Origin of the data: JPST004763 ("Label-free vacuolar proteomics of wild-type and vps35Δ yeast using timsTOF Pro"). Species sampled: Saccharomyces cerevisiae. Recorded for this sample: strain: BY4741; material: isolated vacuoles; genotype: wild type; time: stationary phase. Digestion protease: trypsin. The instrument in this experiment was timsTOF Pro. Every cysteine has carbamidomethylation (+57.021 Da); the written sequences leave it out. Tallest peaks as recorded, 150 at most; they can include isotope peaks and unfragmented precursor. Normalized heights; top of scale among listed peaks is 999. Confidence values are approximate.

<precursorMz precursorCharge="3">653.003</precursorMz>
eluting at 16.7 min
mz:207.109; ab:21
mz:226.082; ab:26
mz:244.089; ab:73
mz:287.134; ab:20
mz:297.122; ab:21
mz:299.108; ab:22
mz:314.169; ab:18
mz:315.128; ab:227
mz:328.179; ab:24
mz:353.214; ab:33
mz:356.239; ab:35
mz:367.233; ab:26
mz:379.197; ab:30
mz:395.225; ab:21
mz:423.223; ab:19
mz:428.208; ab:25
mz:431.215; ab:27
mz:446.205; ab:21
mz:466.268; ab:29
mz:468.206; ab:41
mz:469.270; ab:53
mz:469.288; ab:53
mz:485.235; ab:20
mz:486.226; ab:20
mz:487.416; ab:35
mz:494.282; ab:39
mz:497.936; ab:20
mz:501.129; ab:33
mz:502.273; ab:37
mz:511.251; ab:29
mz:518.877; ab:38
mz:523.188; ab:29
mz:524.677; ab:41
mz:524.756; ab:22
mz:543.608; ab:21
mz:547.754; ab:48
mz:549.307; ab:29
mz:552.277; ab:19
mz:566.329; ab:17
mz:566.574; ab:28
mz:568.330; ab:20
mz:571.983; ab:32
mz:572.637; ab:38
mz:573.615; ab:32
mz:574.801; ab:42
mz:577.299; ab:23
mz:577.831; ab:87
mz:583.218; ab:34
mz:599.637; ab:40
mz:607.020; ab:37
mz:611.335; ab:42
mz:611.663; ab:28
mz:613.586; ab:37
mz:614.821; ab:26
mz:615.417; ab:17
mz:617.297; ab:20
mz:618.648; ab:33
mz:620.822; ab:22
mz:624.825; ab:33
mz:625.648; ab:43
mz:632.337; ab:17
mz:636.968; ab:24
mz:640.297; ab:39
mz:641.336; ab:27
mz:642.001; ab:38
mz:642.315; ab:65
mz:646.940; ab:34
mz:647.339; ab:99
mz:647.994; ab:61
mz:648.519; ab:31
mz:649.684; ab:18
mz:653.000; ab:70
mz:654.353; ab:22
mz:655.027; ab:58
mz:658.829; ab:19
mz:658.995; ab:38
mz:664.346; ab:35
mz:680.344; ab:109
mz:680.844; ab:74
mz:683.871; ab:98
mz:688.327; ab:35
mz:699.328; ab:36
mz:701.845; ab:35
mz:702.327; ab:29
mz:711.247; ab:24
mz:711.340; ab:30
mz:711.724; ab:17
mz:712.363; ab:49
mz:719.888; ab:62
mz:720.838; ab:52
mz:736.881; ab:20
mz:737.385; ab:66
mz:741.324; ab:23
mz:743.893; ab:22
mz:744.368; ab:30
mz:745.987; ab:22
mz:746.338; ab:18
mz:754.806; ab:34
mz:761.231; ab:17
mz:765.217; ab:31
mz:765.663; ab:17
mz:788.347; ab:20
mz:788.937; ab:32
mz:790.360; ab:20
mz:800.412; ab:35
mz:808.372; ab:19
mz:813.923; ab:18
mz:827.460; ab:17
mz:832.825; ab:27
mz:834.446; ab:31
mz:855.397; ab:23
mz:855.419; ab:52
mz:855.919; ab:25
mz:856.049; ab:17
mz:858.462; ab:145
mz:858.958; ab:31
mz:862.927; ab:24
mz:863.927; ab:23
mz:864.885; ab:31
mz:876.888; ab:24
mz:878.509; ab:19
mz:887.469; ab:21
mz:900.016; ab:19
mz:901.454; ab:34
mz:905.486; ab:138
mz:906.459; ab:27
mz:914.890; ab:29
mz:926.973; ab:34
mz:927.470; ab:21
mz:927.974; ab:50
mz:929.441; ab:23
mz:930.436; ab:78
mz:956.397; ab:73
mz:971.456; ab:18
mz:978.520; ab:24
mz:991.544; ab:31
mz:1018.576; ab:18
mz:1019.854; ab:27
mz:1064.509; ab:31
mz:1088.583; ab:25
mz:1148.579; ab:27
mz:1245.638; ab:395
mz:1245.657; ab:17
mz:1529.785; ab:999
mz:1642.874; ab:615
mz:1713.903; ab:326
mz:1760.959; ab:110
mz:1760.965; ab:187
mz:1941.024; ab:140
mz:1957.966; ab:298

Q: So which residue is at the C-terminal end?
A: K, that is, lysine.

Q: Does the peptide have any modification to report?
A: No, none to report.

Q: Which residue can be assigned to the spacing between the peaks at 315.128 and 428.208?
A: The gap is 113.080, which matches leucine or isoleucine (L/I), residue mass 113.084.

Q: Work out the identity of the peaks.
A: 744.37 -> y6, 1148.58 -> y10, 574.80 -> y10^2, 1245.64 -> y11 +P, 680.34 -> y12^2 +N, 736.88 -> y13^2 +L, 1529.79 -> y14 +G, 1642.87 -> y15 +L, 1713.90 -> y16 +A, 244.09 -> b2 +NE, 315.13 -> b3 +A, 428.21 -> b4 +L, 485.24 -> b5 +G, 712.36 -> b7 +LN, 906.46 -> b9 +PP, 855.42 -> b16^2, 611.34 -> y5-18, 614.82 -> y11-17^2, 226.08 -> b2-18, 297.12 -> b3-18, 468.21 -> b5-17, 790.36 -> b15-17^2, 287.13 -> a3, 647.34 -> precursor-17^3, 653.00 -> precursor^3, 314.17 -> internal-EAL, 502.27 -> internal-PPHGL, 617.30 -> internal-PPHGLD, 680.84 -> y12^2+i, 855.92 -> b16^2+i

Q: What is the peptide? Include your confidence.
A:
#1 NEALGLNPPHGLDMHITK (high, 99%)

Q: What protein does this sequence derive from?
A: 30 kDa heat shock protein (HSP30, P25619), residues 12 to 29.

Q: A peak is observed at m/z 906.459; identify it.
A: m/z 906.459: b9, the first 9 residues (NEALGLNPP), charge 1+.

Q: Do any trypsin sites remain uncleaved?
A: Zero.

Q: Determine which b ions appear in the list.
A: b2, b3, b4, b5, b7, b9 and b16.